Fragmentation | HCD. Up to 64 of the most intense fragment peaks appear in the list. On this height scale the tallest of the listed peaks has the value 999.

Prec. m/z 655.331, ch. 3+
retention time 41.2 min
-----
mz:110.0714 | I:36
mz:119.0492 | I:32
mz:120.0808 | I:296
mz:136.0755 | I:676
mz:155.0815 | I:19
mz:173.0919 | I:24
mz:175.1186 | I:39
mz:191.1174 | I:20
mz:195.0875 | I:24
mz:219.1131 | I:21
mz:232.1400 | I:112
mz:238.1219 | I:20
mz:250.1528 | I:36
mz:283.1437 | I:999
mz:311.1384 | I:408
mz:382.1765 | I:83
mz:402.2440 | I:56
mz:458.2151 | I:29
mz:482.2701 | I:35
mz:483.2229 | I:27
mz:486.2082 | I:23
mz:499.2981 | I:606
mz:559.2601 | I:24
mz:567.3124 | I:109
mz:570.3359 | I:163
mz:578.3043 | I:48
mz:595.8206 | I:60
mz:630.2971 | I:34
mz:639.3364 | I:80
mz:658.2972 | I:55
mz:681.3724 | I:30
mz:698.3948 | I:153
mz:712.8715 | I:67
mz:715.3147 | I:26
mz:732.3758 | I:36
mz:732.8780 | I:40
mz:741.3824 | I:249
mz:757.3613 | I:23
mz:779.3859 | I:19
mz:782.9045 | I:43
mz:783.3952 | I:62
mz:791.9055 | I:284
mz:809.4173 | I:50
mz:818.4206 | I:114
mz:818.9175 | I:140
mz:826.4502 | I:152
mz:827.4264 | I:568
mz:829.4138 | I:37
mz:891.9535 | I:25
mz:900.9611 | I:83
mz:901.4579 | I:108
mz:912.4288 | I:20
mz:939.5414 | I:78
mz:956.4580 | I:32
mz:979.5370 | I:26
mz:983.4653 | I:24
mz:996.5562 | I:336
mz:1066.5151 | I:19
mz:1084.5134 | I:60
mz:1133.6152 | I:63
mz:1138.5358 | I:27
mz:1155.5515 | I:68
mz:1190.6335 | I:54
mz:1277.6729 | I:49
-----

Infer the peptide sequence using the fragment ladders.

The precursor is at m/z 655.331, its charge is 3+, and its neutral mass is 1962.971 Da.

The y series goes from the C-terminus, and its starting value is water plus a proton (19.018):
y1 175.1186: +156.1008 = R
y2 232.1400: +57.0214 = G
y4 402.2440: +170.1040 = possibly A + V, or G + L/I
y5 499.2981: +97.0541 = P
y6 570.3359: +71.0378 = A
y7 698.3948: +128.0589 = Q
y8 826.4502: +128.0554 = Q
y9 939.5414: +113.0912 = L/I
y10 996.5562: +57.0148 = G
y11 1133.6152: +137.0590 = H
y12 1190.6335: +57.0183 = G
y13 1277.6729: +87.0394 = S
From the last y ion up to MH+: 686.31 = an unread stretch

b series, N-terminal end first, starting from the mass of a proton (1.007):
b2 311.1384: +310.1311 = possibly F + Y
b3 382.1765: +71.0381 = A
b4 483.2229: +101.0464 = T
b? 1138.5358: +655.3129 = an unread stretch

Across the two ladders, b 483.2229 to the complement of y 1277.6729: 204.09 = possibly F + G

So far the sequence reads {310.1311}AT{204.09}SGHGLQQAP{170.1040}GR, with masses in place of the unread parts. L = Leu or Ile.

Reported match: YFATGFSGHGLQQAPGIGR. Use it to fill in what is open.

The gap of 310.1311 is YF, calculated 310.132.
The gap of 204.09 is GF, calculated 204.090.
The gap of 170.1040 is GI, calculated 170.106.
Calculated mass 1962.970 Da; observed 1962.971 Da.

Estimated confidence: 99%
Labelled peaks: 110.07 imm H, 120.08 imm F, 136.08 imm Y, 155.08 internal PG, 173.09 internal AT, 175.12 y1, 191.12 internal FA-CO, 195.09 internal GH, 219.11 internal FA, 232.14 y2, 250.15 y5 2+, 283.14 a2, 311.14 b2, 382.18 b3, 402.24 y4, 482.27 y5-NH3, 483.22 b4, 499.30 y5, 567.31 y11 2+, 570.34 y6, 595.82 y12 2+, 639.34 y13 2+, 681.37 y7-NH3, 698.39 y7, 712.87 y14 2+, 732.38 y15-H2O 2+, 732.88 y15-NH3 2+, 741.38 y15 2+, 782.90 y16-H2O 2+, 783.40 y16-NH3 2+, 791.91 y16 2+, 809.42 y8-NH3, 818.42 y17-H2O 2+, 818.92 y17-NH3 2+, 826.45 y8, 827.43 y17 2+, 891.95 y18-H2O 2+, 900.96 y18 2+, 901.46 y18 2+ 13C, 939.54 y9, 979.54 y10-NH3, 996.56 y10, 1133.62 y11, 1138.54 b11, 1190.63 y12, 1277.67 y13